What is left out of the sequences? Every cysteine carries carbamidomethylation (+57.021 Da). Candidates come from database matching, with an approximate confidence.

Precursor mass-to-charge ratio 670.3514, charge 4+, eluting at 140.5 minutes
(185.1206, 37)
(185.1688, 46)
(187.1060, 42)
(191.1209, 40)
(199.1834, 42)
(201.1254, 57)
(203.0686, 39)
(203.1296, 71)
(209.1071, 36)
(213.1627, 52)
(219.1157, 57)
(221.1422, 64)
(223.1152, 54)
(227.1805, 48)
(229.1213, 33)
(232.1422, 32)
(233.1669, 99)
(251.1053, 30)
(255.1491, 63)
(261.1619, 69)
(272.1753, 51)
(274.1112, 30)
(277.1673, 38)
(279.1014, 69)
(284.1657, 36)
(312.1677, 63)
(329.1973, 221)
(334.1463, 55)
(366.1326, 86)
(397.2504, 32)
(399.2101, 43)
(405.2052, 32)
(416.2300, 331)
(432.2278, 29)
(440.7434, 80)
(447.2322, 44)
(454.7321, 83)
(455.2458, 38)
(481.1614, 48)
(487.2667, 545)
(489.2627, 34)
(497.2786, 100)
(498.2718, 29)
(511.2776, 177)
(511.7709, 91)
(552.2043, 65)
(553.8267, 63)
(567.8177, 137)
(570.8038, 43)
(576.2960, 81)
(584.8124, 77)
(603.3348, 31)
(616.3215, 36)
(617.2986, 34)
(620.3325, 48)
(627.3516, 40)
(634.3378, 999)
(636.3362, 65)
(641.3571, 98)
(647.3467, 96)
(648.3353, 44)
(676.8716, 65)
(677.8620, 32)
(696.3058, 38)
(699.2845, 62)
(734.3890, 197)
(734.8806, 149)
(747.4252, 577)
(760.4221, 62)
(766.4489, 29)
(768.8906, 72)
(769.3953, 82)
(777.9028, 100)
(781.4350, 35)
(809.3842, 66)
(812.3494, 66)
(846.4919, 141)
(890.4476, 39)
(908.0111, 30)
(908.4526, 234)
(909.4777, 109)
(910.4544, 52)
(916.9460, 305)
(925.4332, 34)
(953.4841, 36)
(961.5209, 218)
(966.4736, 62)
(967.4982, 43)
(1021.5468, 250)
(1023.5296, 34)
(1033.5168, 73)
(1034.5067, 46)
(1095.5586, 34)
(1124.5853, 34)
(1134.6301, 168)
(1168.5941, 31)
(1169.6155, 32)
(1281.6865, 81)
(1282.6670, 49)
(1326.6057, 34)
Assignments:
y2 +PR	272.1753
y3 +G	329.1973
y4 +S	416.2300
y5 +A	487.2667
y6 +F	634.3378
y7 +L	747.4252
y8 +V	846.4919
y9 +D	961.5209
y10 +Y	1124.5853
b2 +HA	209.1071
b6	696.3058
b7 +L	809.3842
b8 +V	908.4526
b8++	454.7321
b9 +I	1021.5468
b9++	511.2776
b10 +L	1134.6301
b10++	567.8177
b11 +F	1281.6865
b11++	641.3571
b12++ +A	676.8716
b13++ +D	734.3890
b14++ +S	777.9028
b16++ +YD	916.9460
b17++ +V	966.4736
y2-NH3	255.1491
y3-NH3	312.1677
y6-H2O	616.3215
y21-NH3++	1169.6155
b8-H2O	890.4476
b14-H2O++	768.8906
b14-NH3++	769.3953
int(LV-CO)	185.1688
int(FA-CO)	191.1209
int(DL-CO)	201.1254
int(DS)	203.0686
int(LV)	213.1627
int(FA)	219.1157
int(DL)	229.1213
int(LF-CO)	233.1669
int(SY)	251.1053
int(LF)	261.1619
int(YD)	279.1014
int(FAD)	334.1463
int(DSY)	366.1326
int(LFAD)	447.2322
int(DSYD)	481.1614
Putative peptide: HADKEDLVILFADSYDVLFASGPR 0.99
PTMs: none
Intensity explained: 70%
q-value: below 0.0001
Protein: Procollagen-lysine,2-oxoglutarate 5-dioxygenase 1 (PLOD1, Q02809)
Protein positions: 88-111
Organism: Homo sapiens
Observed mass: 2677.376 Da
Residues the ladder does not order: H1-A2, D3-D6, P23-R24

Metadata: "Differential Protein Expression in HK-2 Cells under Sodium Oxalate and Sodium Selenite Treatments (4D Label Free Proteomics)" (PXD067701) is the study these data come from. The sample was sourced from Homo sapiens. Proteins were subjected to digestion with trypsin. Peptides were fragmented with HCD and the spectra were recorded on Q Exactive.